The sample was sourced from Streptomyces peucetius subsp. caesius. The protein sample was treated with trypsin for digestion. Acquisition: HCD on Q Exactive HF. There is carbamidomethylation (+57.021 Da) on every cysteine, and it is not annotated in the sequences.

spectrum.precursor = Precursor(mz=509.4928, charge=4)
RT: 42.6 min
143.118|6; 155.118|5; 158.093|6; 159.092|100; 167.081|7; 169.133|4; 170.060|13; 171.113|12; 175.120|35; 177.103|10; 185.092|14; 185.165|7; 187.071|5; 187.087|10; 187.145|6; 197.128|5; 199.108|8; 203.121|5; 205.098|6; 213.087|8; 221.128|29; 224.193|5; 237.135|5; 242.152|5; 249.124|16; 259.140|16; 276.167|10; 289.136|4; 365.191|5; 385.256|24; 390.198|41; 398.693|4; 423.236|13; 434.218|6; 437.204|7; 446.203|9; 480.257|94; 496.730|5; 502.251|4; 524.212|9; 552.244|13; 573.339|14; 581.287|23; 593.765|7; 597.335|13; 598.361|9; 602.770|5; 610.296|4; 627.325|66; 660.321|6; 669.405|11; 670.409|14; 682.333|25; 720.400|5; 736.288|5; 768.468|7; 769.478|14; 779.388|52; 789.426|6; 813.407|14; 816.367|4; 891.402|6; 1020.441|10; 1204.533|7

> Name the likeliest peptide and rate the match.
AGVHHGTSSGETTWFGFTR
Assignment confidence: firm

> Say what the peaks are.
158.093 y1-NH3
159.092 imm. W
175.120 y1
177.103 internal FG-CO
187.071 internal GE
205.098 internal FG
221.128 internal FT-CO
237.135 internal VH
249.124 internal FT
259.140 y2-NH3
276.167 y2
365.191 b4
398.693 y6-NH3++
423.236 y3
437.204 b10-H2O++
446.203 b10++
480.257 y4
502.251 b5
552.244 b12-H2O++
602.770 b13-H2O++
610.296 y5-NH3
627.325 y5
660.321 b7
813.407 y6
816.367 b9-H2O
891.402 b10
1020.441 b11
1204.533 b13-H2O

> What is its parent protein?
dTDP-4-dehydrorhamnose reductase (rfbD, A0ABY6I531), residues 209 to 227.